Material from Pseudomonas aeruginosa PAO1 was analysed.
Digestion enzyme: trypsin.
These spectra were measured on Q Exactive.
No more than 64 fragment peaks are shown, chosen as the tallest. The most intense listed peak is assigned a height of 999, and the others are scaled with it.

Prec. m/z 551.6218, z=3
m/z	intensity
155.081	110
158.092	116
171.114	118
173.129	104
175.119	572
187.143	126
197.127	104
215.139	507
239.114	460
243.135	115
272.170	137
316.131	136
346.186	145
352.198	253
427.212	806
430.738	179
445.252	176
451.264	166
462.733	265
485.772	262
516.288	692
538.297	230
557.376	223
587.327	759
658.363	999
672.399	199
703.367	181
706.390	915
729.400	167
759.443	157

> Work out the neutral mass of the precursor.
Neutral mass: 1651.844 Da; formula: (m/z − 1.00728) × 3.

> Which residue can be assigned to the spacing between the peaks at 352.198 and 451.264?
Gap: 99.066 | Match: valine (V) | Residue mass: 99.068

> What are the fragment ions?
y_1 175.119 | y_3 346.186 | y_4 445.252 | y_5 516.288 | y_6 587.327 | y_7 658.363 | y_8 729.400 | b_2 239.114 | b_3 352.198 | b_4 451.264 | b_5 538.297 | b_7 706.390 | b_8²⁺ 427.212 | b_9²⁺ 462.733 | y_1-NH3 158.092 | internal-AV 171.114 | internal-PAM(ox) 316.131

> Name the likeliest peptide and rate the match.
THLVSPAM(ox)AAAAAVNGR
Assignment confidence: secure

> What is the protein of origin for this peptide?
3-isopropylmalate dehydratase large subunit (leuC, Q9HZA3), residues 449 to 465.

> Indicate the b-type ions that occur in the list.
b2, b3, b4, b5, b7, b8 and b9.